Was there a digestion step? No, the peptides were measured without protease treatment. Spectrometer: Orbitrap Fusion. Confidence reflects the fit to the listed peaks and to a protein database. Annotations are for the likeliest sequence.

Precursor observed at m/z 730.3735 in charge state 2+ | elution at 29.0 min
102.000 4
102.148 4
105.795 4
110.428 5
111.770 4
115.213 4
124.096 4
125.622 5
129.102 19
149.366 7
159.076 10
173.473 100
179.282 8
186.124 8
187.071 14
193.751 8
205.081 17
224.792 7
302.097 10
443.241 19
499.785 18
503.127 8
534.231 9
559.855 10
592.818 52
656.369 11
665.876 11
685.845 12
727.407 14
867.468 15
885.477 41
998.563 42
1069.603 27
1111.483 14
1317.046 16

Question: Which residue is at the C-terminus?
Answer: Alanine [A].

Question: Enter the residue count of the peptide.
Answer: Its length is 16 residues.

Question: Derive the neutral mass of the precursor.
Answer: 1458.732 Da, calculated as (m/z − 1.00728) × 2.

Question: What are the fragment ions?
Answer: y_2 +DA = 205.08, b_2 +GK = 186.12, b_7 = 656.37, b_8 +A = 727.41, b_10 +SA = 885.48, b_10^2 = 443.24, b_11 +L = 998.56, b_11^2 = 499.79, b_12 +A = 1069.60, b_13^2 +D = 592.82, b_15^2 +AD = 685.85, y_2-H2O = 187.07, b_10-H2O = 867.47, int(AS) = 159.08, int(DAD) = 302.10

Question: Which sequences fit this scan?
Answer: GKKAEAAASALADADA (0.99)